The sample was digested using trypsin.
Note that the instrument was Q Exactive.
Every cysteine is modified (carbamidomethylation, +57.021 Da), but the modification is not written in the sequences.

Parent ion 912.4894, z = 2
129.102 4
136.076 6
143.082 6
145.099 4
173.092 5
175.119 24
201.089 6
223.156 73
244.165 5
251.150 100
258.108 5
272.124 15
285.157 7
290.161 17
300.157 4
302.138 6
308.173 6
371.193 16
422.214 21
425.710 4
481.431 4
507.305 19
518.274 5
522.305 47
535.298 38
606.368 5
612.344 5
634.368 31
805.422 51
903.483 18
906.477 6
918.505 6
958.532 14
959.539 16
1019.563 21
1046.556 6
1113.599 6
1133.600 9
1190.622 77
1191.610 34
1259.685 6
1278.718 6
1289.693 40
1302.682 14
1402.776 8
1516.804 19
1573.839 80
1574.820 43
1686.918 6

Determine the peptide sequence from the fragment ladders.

In neutral form, the 2+ precursor at m/z 912.4894 has a mass of 1822.964 Da.

Take water plus a proton (19.018) as the start and read the y series from the C-terminus:
y1 175.119: +156.101 = R
y(n) 522.305: +347.186 = an open gap
y(n) 805.422: +283.117 = a gap that could be P + W
y(n) 918.505: +113.083 = L/I
y(n) 1046.556: +128.051 = Q
y(n) 1133.600: +87.044 = S
y(n) 1190.622: +57.022 = G
y(n) 1289.693: +99.071 = V
y(n) 1402.776: +113.083 = L/I
y(n) 1516.804: +114.028 = N
y(n) 1573.839: +57.035 = G
y(n) 1686.918: +113.079 = L/I
Beyond the last y ion, up to the whole peptide (MH+): 137.05 = H

The b ladder begins at 1.007 (a proton) and is read from the N-terminus:
b2 251.150: +250.143 = a gap that could be H + L/I
b3 308.173: +57.023 = G
b4 422.214: +114.041 = N
b5 535.298: +113.084 = L/I
b6 634.368: +99.070 = V
b(n) 906.477: +272.109 = an open gap
b(n) 1019.563: +113.086 = L/I
b(n) 1302.682: +283.119 = a gap that could be P + W

Result: HLGNLVGSQL(283.119 Da)(347.186 Da)R, incomplete where a mass is shown. Leu and Ile weigh the same, so both are written L.

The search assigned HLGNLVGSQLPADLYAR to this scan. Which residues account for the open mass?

283.119 = PAD (calculated 283.117)
347.186 = LYA (calculated 347.185)
Whole peptide: calculated 1822.969 Da, measured 1822.964.

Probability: 99%
Marked peaks: 175.12 y1; 522.31 y4; 805.42 y7; 918.51 y8; 1046.56 y9; 1133.60 y10; 1190.62 y11; 1289.69 y12; 1402.78 y13; 1516.80 y14; 1573.84 y15; 1686.92 y16; 251.15 b2; 308.17 b3; 422.21 b4; 535.30 b5; 634.37 b6; 906.48 b9; 1019.56 b10; 1302.68 b13; 290.16 b3-H2O; 518.27 b5-NH3; 223.16 a2; 507.31 a5; 606.37 a6; 903.48 p-H2O++; 285.16 int(LGN); 300.16 int(ADL); 136.08 Y immonium